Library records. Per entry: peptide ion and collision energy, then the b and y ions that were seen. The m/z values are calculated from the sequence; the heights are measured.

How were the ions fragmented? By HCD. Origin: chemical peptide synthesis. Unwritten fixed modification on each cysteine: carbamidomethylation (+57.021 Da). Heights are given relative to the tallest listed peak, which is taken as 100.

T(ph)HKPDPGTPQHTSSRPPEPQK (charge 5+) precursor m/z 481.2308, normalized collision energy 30
Masse 147.113, Int. 32 y(1)
Masse 348.190, Int. 4 y(6)^2+
Masse 372.224, Int. 39 y(3)
Masse 421.886, Int. 16 y(11)^3+
Masse 469.756, Int. 4 y(8)^2+
Masse 496.923, Int. 50 y(13)^3+
Masse 513.272, Int. 40 y(9)^2+
Masse 530.606, Int. 14 y(14)^3+
Masse 549.613, Int. 6 y(15)^3+
Masse 563.796, Int. 78 y(10)^2+
Masse 581.964, Int. 100 y(16)^3+
Masse 602.276, Int. 6 b(16)^3+
Masse 632.326, Int. 42 y(11)^2+
Masse 695.372, Int. 12 y(6)
Masse 696.355, Int. 9 y(12)^2+
Masse 744.881, Int. 49 y(13)^2+
Masse 795.405, Int. 3 y(14)^2+
Masse 823.916, Int. 11 y(15)^2+
Masse 872.442, Int. 3 y(16)^2+
Masse 1025.537, Int. 8 y(9)
Masse 1126.585, Int. 7 y(10)

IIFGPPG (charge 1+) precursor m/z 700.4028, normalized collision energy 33
Masse 173.092, Int. 16 y(2)
Masse 227.175, Int. 9 b(2)
Masse 270.145, Int. 100 y(3)
Masse 327.166, Int. 17 y(4)
Masse 374.244, Int. 1 b(3)
Masse 431.265, Int. 3 b(4)
Masse 474.235, Int. 6 y(5)
Masse 528.318, Int. 2 b(5)

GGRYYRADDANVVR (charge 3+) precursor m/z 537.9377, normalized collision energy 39
Masse 115.050, Int. 11 b(2)
Masse 175.119, Int. 86 y(1)
Masse 271.151, Int. 17 b(3)
Masse 274.187, Int. 15 y(2)
Masse 299.143, Int. 5 b(5)^2+
Masse 373.256, Int. 14 y(3)
Masse 377.193, Int. 19 b(6)^2+
Masse 412.712, Int. 3 b(7)^2+
Masse 470.225, Int. 55 b(8)^2+
Masse 487.299, Int. 25 y(4)
Masse 508.268, Int. 6 y(9)^2+
Masse 527.739, Int. 79 b(9)^2+
Masse 558.336, Int. 58 y(5)
Masse 563.257, Int. 17 b(10)^2+
Masse 589.799, Int. 20 y(10)^2+
Masse 597.278, Int. 14 b(5)
Masse 620.279, Int. 100 b(11)^2+
Masse 669.813, Int. 17 b(12)^2+
Masse 671.331, Int. 37 y(11)^2+
Masse 673.363, Int. 33 y(6)
Masse 719.347, Int. 6 b(13)^2+
Masse 788.390, Int. 10 y(7)
Masse 859.427, Int. 11 y(8)

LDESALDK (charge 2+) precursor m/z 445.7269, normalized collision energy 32
Masse 147.113, Int. 11 y(1)
Masse 229.118, Int. 34 b(2)
Masse 262.140, Int. 38 y(2)
Masse 375.224, Int. 24 y(3)
Masse 446.261, Int. 13 y(4)
Masse 516.230, Int. 7 b(5)
Masse 533.293, Int. 33 y(5)
Masse 662.336, Int. 52 y(6)
Masse 777.362, Int. 100 y(7)